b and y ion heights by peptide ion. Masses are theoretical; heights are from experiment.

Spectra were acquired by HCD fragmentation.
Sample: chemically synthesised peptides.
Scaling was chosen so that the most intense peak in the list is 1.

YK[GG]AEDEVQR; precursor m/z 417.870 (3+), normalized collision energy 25
136.074 [0.17] "Imm-Y"
152.092 [0.01] "y2++"
175.119 [0.15] "y1+"
201.627 [0.10] "y3++"
303.178 [1.00] "y2+"
303.648 [0.03] "b4++"
323.661 [0.01] "y5++"
361.161 [0.06] "b5++"
402.246 [0.80] "y3+"
406.208 [0.13] "b2+"
423.701 [0.03] "y7++"
425.682 [0.03] "b6++"
477.246 [0.08] "b3+"
531.289 [0.23] "y4+"
544.770 [0.04] "y8++"
606.288 [0.10] "b4+"
646.315 [0.22] "y5+"
721.315 [0.23] "b5+"
775.358 [0.04] "y6+"
846.395 [0.06] "y7+"
850.358 [0.33] "b6+"

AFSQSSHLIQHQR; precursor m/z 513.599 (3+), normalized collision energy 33
175.119 [0.06] "y1+"
219.113 [0.15] "b2+"
303.178 [0.06] "y2+"
306.145 [0.02] "b3+"
440.236 [0.11] "y3+"
466.265 [0.10] "y7++"
509.781 [0.08] "y8++"
550.280 [0.01] "b10++"
553.297 [0.24] "y9++"
568.295 [0.19] "y4+"
617.326 [0.09] "y10++"
660.842 [1.00] "y11++"
681.379 [0.19] "y5+"
734.376 [0.09] "y12++"
794.463 [0.13] "y6+"
931.522 [0.05] "y7+"
1018.554 [0.03] "y8+"
1105.586 [0.05] "y9+"

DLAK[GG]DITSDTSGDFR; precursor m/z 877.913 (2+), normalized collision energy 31
175.119 [0.06] "y1+"
229.118 [0.25] "b2+"
300.155 [0.09] "b3+"
322.187 [0.58] "y2+"
494.236 [0.06] "y4+"
542.293 [0.20] "b4+"
581.268 [0.11] "y5+"
657.320 [0.12] "b5+"
682.315 [0.27] "y6+"
728.339 [0.26] "y12++"
763.858 [0.16] "y13++"
770.404 [0.08] "b6+"
797.342 [0.17] "y7+"
820.400 [0.01] "y14++"
871.452 [0.04] "b7+"
884.374 [0.46] "y8+"
985.422 [1.00] "y9+"
1073.511 [0.02] "b9+"
1098.506 [0.43] "y10+"
1213.533 [0.86] "y11+"
1433.639 [0.01] "b13+"
1455.671 [0.10] "y12+"
1526.708 [0.03] "y13+"

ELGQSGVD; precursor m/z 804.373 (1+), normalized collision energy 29
243.134 [0.11] "b2+"
377.167 [0.43] "y4+"
428.214 [0.50] "b4+"
505.225 [0.20] "y5+"
515.246 [0.31] "b5+"
562.247 [0.62] "y6+"
572.267 [0.34] "b6+"
671.336 [1.00] "b7+"

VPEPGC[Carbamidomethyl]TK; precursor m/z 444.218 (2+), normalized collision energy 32
147.113 [0.03] "y1+"
197.128 [0.07] "b2+"
248.160 [0.03] "y2+"
281.636 [0.07] "y5++"
326.171 [0.03] "b3+"
394.684 [0.35] "y7++"
408.191 [0.03] "y3+"
465.213 [0.06] "y4+"
562.265 [1.00] "y5+"
691.308 [0.10] "y6+"
788.361 [0.12] "y7+"

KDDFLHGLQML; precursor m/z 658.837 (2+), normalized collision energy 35
132.102 [0.41] "y1+"
244.129 [0.21] "b2+"
263.142 [0.46] "y2+"
359.156 [0.20] "b3+"
378.687 [0.37] "b6++"
391.201 [0.09] "y3+"
407.198 [0.96] "b7++"
463.740 [0.55] "b8++"
506.225 [0.09] "b4+"
527.769 [1.00] "b9++"
593.290 [0.12] "b10++"
619.309 [0.28] "b5+"
698.365 [0.30] "y6+"
756.367 [0.47] "b6+"
813.389 [0.31] "b7+"
926.473 [0.68] "b8+"
958.518 [0.03] "y8+"
1054.532 [0.33] "b9+"
1073.545 [0.05] "y9+"
1185.572 [0.04] "b10+"
1188.572 [0.09] "y10+"

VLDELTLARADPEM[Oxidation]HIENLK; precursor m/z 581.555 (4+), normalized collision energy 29
147.113 [0.12] "y1+"
213.160 [0.28] "b2+"
260.197 [0.03] "y2+"
328.187 [0.05] "b3+"
374.240 [0.05] "y3+"
377.216 [0.05] "y6++"
450.734 [0.13] "y7++"
457.229 [0.06] "b4+"
503.282 [0.09] "y4+"
515.255 [0.05] "y8++"
563.782 [1.00] "y9++"
585.302 [0.08] "y15+++"
599.327 [0.02] "b11++"
616.366 [0.09] "y5+"
621.295 [0.02] "y10++"
622.996 [0.17] "y16+++"
666.010 [0.13] "y17+++"
671.361 [0.02] "b6+"
704.353 [0.70] "y18+++"
734.864 [0.06] "y12++"
742.047 [0.21] "y19+++"
753.425 [0.09] "y6+"
770.383 [0.14] "y13++"
826.925 [0.20] "y14++"
854.422 [0.03] "b15++"
877.449 [0.44] "y15++"
900.461 [0.05] "y7+"
933.991 [0.22] "y16++"
998.512 [0.05] "y17++"
1029.503 [0.05] "y8+"
1056.026 [0.06] "y18++"
1126.556 [0.06] "y9+"

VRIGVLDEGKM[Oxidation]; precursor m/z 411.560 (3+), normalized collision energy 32
166.053 [0.10] "y1+"
256.177 [0.06] "b2+"
294.148 [0.07] "y2+"
351.170 [0.23] "y3+"
369.261 [0.02] "b3+"
426.282 [0.36] "b4+"
480.212 [0.12] "y4+"
525.351 [1.00] "b5+"
534.314 [0.05] "b10++"
595.239 [0.33] "y5+"
638.435 [0.08] "b6+"
708.323 [0.04] "y6+"
753.462 [0.09] "b7+"

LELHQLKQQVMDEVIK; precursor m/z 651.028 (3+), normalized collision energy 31
147.113 [0.31] "y1+"
243.134 [1.00] "b2+"
260.197 [0.20] "y2+"
356.218 [0.02] "b3+"
359.265 [0.04] "y3+"
431.761 [0.02] "b7++"
488.308 [0.14] "y4+"
493.277 [0.14] "b4+"
495.790 [0.10] "b8++"
559.819 [0.11] "b9++"
603.335 [0.16] "y5+"
609.354 [0.18] "b10++"
621.336 [0.24] "b5+"
665.874 [0.08] "y11++"
729.903 [0.17] "y12++"
732.387 [0.12] "b12++"
734.375 [0.54] "y6+"
796.909 [0.17] "b13++"
798.432 [0.36] "y13++"
833.444 [0.26] "y7+"
846.443 [0.14] "b14++"
854.974 [0.17] "y14++"
862.515 [0.10] "b7+"
902.985 [0.02] "b15++"
919.496 [0.07] "y15++"
961.502 [0.18] "y8+"
990.573 [0.03] "b8+"
1089.561 [0.10] "y9+"
1217.656 [0.08] "y10+"
1330.740 [0.03] "y11+"

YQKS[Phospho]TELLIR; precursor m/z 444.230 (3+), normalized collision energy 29
175.119 [0.34] "y1+"
201.147 [0.04] "y3++"
257.689 [0.03] "y4++"
288.203 [0.49] "y2+"
292.129 [0.18] "b2+"
401.287 [1.00] "y3+"
409.160 [0.03] "b6++"
420.224 [0.05] "b3+"
514.371 [0.66] "y4+"
520.281 [0.07] "y8++"
643.414 [0.12] "y5+"
744.461 [0.11] "y6+"